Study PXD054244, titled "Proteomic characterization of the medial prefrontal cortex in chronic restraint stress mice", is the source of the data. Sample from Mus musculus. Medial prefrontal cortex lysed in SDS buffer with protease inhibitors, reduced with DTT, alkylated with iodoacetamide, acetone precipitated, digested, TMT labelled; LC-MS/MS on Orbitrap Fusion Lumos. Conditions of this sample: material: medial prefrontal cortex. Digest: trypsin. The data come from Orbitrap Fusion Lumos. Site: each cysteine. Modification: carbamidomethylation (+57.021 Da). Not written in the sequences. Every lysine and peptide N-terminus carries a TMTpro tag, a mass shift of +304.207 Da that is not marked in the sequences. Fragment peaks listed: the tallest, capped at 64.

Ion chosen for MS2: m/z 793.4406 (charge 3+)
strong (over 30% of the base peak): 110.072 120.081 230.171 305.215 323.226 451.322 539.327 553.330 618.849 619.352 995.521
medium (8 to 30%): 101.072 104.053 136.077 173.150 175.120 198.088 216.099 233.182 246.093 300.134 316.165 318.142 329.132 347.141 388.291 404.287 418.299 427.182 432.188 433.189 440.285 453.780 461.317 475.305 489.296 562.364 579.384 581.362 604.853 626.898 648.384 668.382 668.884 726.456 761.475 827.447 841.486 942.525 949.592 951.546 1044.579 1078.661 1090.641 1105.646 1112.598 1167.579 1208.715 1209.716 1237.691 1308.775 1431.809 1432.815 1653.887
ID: RFGIQAQMVTTDFQK
Assignment confidence: 90%
Modified residues: only the fixed ones
Chemical formula: C94[13C]14H174N24[15N]4O29S
Theoretical neutral mass: 2377.3073 Da
Error: -3.1 ppm
Matched intensity: 43%
Backbone bonds with an ion: 11 of 14
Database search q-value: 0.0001
Source protein: Proteasome subunit beta type-3 (Psmb3, Q9R1P1)
Measured neutral mass: 2377.300 Da
Residues the ladder does not order: F2-Q5
Fragment matches:
101.072,immonium Q
104.053,immonium M
120.081,immonium F
305.215,intact tag
451.322,y1
453.780,b5^2+
461.317,b1
489.296,b6^2+
553.330,b7^2+
579.384,y2
618.849,b8^2+
619.352,b8^2+ isotope
648.384,b3-17
668.382,b9^2+
668.884,b9^2+ isotope
726.456,y3
761.475,b4-17
841.486,y4
942.525,y5
1105.646,b7